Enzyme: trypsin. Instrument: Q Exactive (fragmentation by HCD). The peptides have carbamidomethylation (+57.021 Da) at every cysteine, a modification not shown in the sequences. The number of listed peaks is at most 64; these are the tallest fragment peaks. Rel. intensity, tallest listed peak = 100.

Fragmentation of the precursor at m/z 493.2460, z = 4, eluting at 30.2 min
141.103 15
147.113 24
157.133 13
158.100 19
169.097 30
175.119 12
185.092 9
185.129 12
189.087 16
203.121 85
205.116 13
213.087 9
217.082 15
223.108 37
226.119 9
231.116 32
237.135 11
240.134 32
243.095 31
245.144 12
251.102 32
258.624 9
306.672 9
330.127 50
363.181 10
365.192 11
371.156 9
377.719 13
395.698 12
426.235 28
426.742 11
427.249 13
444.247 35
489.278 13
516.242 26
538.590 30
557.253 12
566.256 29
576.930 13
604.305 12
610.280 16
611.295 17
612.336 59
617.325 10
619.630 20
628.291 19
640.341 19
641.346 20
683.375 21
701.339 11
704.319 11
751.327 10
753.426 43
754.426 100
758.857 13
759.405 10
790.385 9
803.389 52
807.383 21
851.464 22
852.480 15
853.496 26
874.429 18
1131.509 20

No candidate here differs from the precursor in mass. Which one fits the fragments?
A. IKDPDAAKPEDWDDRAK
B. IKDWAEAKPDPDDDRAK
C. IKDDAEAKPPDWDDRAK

A
Matched fragment ions of the b and y series: 14 for A, 8 for B and 10 for C.

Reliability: almost certain, 99%
Fragment ions:
ion	m/z
y1	147.113
y4(2+)	245.144
y6(2+)	395.698
y4	489.278
y14(3+)	538.590
y9-H2O(2+)	557.253
y9(2+)	566.256
y15(3+)	576.930
y5	604.305
y16(3+)	619.630
y12(2+)	701.339
y13(2+)	758.857
y6	790.385
y14(2+)	807.383
y9	1131.509